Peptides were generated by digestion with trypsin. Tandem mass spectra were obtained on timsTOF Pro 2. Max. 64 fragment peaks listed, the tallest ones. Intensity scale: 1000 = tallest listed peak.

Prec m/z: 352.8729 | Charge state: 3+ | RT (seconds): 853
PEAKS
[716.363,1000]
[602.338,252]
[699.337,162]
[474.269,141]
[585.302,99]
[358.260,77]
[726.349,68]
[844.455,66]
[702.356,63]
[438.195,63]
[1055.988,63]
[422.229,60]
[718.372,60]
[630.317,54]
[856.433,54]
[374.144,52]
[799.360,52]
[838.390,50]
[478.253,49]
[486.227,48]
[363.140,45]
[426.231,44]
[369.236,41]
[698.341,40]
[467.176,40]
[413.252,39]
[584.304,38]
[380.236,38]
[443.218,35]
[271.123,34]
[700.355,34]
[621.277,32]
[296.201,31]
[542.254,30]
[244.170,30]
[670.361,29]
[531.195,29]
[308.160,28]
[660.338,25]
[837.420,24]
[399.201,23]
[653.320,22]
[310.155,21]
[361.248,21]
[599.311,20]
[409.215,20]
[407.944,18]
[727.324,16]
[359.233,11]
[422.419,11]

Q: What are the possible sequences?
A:
1. VLKNQDLAR (prob. 0.85)

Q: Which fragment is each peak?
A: 359.233 [y3] | 474.269 [y4] | 716.363 [y6] | 844.455 [y7] | 584.304 [y5-18] | 585.302 [y5-17] | 699.337 [y6-17] | 486.227 [int(KNQD)]